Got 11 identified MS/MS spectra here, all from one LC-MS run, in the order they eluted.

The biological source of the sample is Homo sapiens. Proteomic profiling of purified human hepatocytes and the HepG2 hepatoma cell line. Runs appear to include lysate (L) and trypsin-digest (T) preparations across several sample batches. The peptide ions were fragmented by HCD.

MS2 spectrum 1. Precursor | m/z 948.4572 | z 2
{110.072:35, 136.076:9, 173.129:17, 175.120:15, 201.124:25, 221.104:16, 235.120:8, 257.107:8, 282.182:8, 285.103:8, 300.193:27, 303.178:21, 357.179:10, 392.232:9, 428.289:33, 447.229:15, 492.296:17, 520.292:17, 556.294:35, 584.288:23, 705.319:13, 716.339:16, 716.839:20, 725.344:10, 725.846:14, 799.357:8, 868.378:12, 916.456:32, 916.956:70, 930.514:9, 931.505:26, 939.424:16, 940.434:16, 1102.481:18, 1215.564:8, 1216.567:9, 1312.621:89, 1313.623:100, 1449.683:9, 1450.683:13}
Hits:
1. SLVM[Oxidation]HPIYAYGSEEQR (secure)
Identified fragments:
1313.623	y11 M+1
1312.621	y11
556.294	a5
110.072	H immonium
916.456	parent-CH4SO++
300.193	b3
201.124	b2
584.288	b5
303.178	y2
716.839	y12-H2O++ M+1
1102.481	y9
520.292	b5-CH4SO
173.129	a2
716.339	y12-H2O++
940.434	y8 M+1
939.424	y8
447.229	b4
175.120	y1
725.846	y12++ M+1
705.319	y6
1450.683	y12 M+1
868.378	y7
725.344	y12++
1449.683	y12
1216.567	y10 M+1
136.076	Y immonium
235.120	int. HP
1215.564	y10
257.107	int. M[Oxidation]H-CO
285.103	int. M[Oxidation]H
282.182	b3-H2O

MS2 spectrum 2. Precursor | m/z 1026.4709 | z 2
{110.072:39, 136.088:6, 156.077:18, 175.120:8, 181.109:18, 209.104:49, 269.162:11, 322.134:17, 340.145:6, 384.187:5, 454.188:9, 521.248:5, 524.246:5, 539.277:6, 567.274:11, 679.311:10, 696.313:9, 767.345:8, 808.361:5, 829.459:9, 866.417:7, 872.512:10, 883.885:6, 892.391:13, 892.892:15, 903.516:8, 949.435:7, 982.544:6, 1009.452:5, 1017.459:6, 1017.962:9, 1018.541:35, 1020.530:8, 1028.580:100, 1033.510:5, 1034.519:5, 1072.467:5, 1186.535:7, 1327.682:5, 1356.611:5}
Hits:
1. HAMNLEAVNTYEGTHDIH (secure)
Identified fragments:
209.104	b2
110.072	H immonium
181.109	a2
156.077	y1
322.134	b3-H2O
892.892	b16++ M+1
892.391	b16++
269.162	y2
567.274	b5
679.311	y6
1017.962	parent-NH3++
696.313	b6
454.188	b4
767.345	b7
866.417	b8
949.435	y17-NH3++
340.145	b3
883.885	b16-NH3++
1017.459	parent-H2O++
539.277	a5
1356.611	y12
808.361	y7
1072.467	y9
384.187	y3
521.248	y4

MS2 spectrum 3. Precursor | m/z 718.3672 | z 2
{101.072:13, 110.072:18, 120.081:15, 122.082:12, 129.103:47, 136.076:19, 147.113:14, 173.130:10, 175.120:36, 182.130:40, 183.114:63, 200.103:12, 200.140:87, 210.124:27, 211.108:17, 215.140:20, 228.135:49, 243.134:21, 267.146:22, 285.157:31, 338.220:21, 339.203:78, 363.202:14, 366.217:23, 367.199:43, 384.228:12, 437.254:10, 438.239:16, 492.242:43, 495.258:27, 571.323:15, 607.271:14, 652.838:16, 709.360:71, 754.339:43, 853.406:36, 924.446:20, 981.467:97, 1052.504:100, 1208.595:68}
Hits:
1. QVGVAGAVFDESTR (secure)
Identified fragments:
1052.504	y10
981.467	y9
200.140	a2
709.360	parent-H2O++
1208.595	y12
228.135	b2
367.199	b4-NH3
492.242	y4
754.339	y6
853.406	y7
175.120	y1
285.157	b3
495.258	b6-NH3
210.124	b2-H2O
366.217	b4-H2O
267.146	b3-H2O
924.446	y8
211.108	b2-NH3
438.239	b5-NH3
120.081	F immonium
363.202	y3
607.271	y5
101.072	a1
384.228	b4
200.103	int. AGA
437.254	b5-H2O

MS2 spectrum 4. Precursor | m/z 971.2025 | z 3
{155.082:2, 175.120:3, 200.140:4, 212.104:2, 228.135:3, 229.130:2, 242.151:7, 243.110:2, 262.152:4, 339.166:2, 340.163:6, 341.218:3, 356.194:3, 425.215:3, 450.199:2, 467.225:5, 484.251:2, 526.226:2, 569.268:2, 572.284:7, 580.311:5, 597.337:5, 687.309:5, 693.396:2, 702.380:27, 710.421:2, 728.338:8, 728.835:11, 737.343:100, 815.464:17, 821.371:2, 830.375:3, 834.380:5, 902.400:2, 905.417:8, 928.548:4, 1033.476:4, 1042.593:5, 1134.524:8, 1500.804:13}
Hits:
1. TGKVKGLILTLKGEPGGQTQAFDFYSR (probable)
Identified fragments:
737.343	y13++
728.835	y13-NH3++
905.417	y7
728.338	y13-H2O++
1134.524	y9
572.284	y4
340.163	int. PGGQ
834.380	y6
687.309	y5
1033.476	y8
262.152	y2
425.215	y3
830.375	y15++
175.120	y1
212.104	int. PGG
243.110	int. GGQ
155.082	int. PG
821.371	y15-H2O++
569.268	int. PGGQTQ

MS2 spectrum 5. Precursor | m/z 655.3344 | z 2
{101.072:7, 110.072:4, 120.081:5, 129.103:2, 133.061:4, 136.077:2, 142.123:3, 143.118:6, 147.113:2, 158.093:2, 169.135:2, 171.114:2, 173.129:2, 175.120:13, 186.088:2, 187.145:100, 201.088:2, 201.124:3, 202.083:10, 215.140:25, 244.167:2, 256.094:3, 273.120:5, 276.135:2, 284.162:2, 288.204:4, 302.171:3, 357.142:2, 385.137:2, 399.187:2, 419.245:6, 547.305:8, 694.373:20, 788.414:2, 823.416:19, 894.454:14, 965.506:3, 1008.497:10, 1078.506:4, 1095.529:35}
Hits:
1. TLSNAEFQMLR (secure)
Identified fragments:
187.145	a2
1095.529	y9
215.140	b2
694.373	y5
823.416	y6
894.454	y7
175.120	y1
1008.497	y8
202.083	int. SN
547.305	y4
101.072	Q immonium
419.245	y3
120.081	F immonium
273.120	int. SNA
288.204	y2
1078.506	y9-NH3
201.124	int. LS
302.171	b3
158.093	y1-NH3
173.129	int. LS-CO
186.088	int. NA
284.162	b3-H2O
399.187	b4-NH3
276.135	int. FQ
201.088	int. AE

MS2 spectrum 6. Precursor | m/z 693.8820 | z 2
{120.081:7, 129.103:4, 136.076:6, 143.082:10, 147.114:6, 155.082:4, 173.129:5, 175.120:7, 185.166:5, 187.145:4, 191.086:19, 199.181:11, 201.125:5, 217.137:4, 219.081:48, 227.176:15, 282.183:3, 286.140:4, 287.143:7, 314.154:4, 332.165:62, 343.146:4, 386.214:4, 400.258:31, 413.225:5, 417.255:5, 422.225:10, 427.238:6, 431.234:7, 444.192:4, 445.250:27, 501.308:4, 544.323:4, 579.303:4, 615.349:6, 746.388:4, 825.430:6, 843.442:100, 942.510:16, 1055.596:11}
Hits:
1. SMILVPMNTPGVK (secure)
Identified fragments:
843.442	y8
332.165	b3
219.081	b2
400.258	y4
445.250	b4
191.086	a2
942.510	y9
227.176	int. IL
199.181	int. IL-CO
1055.596	y10
422.225	y8++
427.238	b4-H2O
615.349	y6
147.114	y1
825.430	y8-H2O
417.255	a4
413.225	y8-H2O++
129.103	y1-H2O
544.323	b5
444.192	int. PMNT
155.082	int. PG
746.388	y7
501.308	y5
343.146	int. PMN
314.154	b3-H2O

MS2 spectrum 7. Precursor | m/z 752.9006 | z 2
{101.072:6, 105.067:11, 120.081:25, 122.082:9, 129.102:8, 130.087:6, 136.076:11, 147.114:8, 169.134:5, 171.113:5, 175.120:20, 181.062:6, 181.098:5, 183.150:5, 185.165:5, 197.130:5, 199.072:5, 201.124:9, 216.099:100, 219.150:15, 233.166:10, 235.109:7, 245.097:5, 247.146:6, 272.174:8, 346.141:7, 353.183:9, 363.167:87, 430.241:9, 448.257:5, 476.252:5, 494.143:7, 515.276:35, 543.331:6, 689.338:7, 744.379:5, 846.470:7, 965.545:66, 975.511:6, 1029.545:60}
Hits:
1. SQFIPM[Oxidation]EIISAPR (secure)
Identified fragments:
216.099	b2
363.167	b3
965.545	y9-CH4SO
1029.545	y9
515.276	y9++
120.081	F immonium
175.120	y1
201.124	int. IS
430.241	y4
272.174	y2
346.141	b3-NH3
543.331	y5
101.072	Q immonium
448.257	a4
199.072	b2-NH3
476.252	b4
744.379	parent-NH3++
245.097	int. PM[Oxidation]

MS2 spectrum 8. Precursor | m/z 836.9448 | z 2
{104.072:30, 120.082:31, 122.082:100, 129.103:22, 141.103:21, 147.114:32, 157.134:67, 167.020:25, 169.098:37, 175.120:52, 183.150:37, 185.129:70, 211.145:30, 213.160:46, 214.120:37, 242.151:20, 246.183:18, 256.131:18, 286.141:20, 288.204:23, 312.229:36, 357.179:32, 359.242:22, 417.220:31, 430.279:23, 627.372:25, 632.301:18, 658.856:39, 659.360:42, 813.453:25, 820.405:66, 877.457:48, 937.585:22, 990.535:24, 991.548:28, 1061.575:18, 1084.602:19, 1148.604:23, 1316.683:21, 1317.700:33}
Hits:
1. ALGDPASALSNM[Oxidation]VAALR (secure)
Identified fragments:
185.129	b2
157.134	a2
175.120	y1
877.457	y8
659.360	y6-NH3
658.856	y13++
357.179	b4
990.535	y9
430.279	y4
288.204	y2
1148.604	y11
359.242	y3
286.141	int. LGD
242.151	b3
1061.575	y10
256.131	int. PAS

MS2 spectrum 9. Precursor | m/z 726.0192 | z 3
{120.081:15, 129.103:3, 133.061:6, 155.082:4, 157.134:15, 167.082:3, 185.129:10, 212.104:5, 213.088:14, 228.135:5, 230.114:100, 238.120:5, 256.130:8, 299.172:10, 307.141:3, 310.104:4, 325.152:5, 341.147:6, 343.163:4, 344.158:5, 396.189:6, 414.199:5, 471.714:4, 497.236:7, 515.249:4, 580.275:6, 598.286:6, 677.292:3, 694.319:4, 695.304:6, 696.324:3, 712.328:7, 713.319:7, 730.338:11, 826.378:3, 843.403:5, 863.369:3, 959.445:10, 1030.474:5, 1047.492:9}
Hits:
1. AINPENGFFGVAPGTSATTNPN (probable)
Identified fragments:
230.114	y2
120.081	F immonium
157.134	a2
213.088	y2-NH3
185.129	b2
959.445	y10
299.172	b3
1047.492	b10
256.130	int. PGT
341.147	int. NPE
133.061	y1
843.403	b8
344.158	y3
238.120	int. PGT-H2O
228.135	int. IN
212.104	y2-H2O
414.199	int. TTNP
155.082	int. PG
515.249	int. PGTSAT
343.163	int. PGTS
826.378	b8-NH3

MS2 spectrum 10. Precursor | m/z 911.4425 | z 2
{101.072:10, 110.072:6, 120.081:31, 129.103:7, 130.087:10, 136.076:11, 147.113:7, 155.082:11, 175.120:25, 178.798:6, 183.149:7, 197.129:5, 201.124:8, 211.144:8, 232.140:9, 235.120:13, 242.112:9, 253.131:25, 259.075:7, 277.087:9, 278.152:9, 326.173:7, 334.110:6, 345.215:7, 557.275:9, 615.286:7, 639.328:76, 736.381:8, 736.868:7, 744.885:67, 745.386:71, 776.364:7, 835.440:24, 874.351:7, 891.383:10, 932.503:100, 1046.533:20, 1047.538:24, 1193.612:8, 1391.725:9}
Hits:
1. M[Oxidation]EGPPTFNPPVPYFGR (secure)
Identified fragments:
932.503	y8
639.328	y5
745.386	y13++ M+1
744.885	y13++
120.081	F immonium
175.120	y1
1047.538	y9 M+1
835.440	y7
1046.533	y9
136.076	Y immonium
155.082	int. GP
277.087	b2
232.140	y2
557.275	int. PPTFN
1391.725	y12
736.381	y13-NH3++
1193.612	y10
259.075	b2-H2O
334.110	b3
197.129	int. PV

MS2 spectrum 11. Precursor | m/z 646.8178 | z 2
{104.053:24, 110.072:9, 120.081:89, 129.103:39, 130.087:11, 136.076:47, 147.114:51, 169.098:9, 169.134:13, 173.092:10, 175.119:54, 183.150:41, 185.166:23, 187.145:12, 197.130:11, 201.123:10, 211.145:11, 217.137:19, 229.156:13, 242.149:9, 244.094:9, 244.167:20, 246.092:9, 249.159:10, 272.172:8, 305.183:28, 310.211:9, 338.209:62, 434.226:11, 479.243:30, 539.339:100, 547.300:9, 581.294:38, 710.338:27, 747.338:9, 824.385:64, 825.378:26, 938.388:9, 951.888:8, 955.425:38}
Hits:
1. [Gln->pyro-Glu]-QLLMNEFESAK (secure)
Identified fragments:
120.081	F immonium
824.385	y7
338.209	b3
147.114	y1
129.103	y1-H2O
581.294	y5
955.425	y8
305.183	y3
710.338	y6
104.053	M immonium
130.087	y1-NH3
434.226	y4
197.130	a2
201.123	y2-NH3
244.094	int. NE
938.388	y8-NH3
246.092	int. MN
310.211	a3